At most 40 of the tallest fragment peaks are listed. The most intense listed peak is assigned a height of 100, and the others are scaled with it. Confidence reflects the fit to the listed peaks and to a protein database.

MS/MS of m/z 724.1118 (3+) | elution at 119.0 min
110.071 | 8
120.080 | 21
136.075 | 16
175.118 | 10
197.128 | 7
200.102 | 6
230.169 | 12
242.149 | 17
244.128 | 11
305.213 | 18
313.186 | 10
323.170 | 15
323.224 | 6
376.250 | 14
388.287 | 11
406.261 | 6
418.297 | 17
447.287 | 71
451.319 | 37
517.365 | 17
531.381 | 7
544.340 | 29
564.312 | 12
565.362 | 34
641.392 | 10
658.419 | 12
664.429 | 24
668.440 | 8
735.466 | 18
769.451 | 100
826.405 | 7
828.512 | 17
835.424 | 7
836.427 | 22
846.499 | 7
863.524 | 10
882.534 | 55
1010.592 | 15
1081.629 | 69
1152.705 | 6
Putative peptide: [+304.2071]-AAPPQLQALLQAVNK[+304.2071]
Probability: 0.99
Formula: C86[13C]14H170N22[15N]4O26 | Theoretical neutral mass: 2169.3131 Da | Error: +0.2 ppm | Backbone bonds with an ion: 13 of 14 | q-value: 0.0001 | Protein match: Peroxisomal membrane protein 4 (Pxmp4, Q9JJW0) | Species: Mus musculus | Observed mass: 2169.314 Da
Fragment matches: 200.102 int QA, 242.149 int QL, 305.213 intact tag, 313.186 int LQA, 323.170 int PPQ, 376.250 b1, 447.287 b2, 451.319 y1, 544.340 b3, 564.312 int PPQLQ, 565.362 y2, 641.392 b4, 664.429 y3, 735.466 y4, 769.451 b5, 846.499 y5-NH3, 863.524 y5, 882.534 b6, 1010.592 b7, 1081.629 b8

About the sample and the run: The material is from Mus musculus. Conditions of this sample: material: chondrocytes; extract: total protein (unenriched); fraction: 11. Proteins were proteolysed with trypsin. MS used: Orbitrap Fusion Lumos.